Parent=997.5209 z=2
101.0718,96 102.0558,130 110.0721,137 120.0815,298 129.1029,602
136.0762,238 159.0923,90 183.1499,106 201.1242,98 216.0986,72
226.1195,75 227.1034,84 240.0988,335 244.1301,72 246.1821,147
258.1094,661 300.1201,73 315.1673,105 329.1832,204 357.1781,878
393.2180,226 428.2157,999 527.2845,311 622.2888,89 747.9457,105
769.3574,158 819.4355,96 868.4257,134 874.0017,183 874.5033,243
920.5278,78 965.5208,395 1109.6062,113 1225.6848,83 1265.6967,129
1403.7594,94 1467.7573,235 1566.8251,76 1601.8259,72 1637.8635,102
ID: [Acetyl]-ASGVAVSDGVIKVFNDM[Oxidation]KV (0.99)
Mods: acetylation on the N-terminus and oxidation on M17
Intensity explained: 72%
Backbone bonds with an ion: 11 of 18
Species: Mus musculus
Measured neutral mass: 1993.027 Da
Stretches of unproven order: A1-G3, S7-D8, G9-V10, I11-K12, N15-D16, K18-V19
What each peak is:
Imm-F 120.0815
int SGV-H2O 226.1195
b3-H2O 240.0988
int SGV 244.1301
y2 246.1821
b3 258.1094
int SGVA 315.1673
a4 329.1832
b4 357.1781
y3 393.2180
b5 428.2157
b6 527.2845
y5 622.2888
y6 769.3574
y15 2+ 819.4355
y7 868.4257
precursor-CH4SO 2+ 965.5208
y9 1109.6062
b13 1225.6848
y11 1265.6967
y13-CH4SO 1403.7594
y13 1467.7573
y14 1566.8251
b16 1601.8259
y15 1637.8635

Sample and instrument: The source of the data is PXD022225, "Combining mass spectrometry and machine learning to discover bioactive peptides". In terms of species, the sample is from Mus musculus. Recorded for this sample: material: brain; strain: C57BL/KS; genotype: Lepr db/+; health: lean control; time: age 15 weeks. The workflow contained no protease digestion step. Note that fragmentation was by HCD.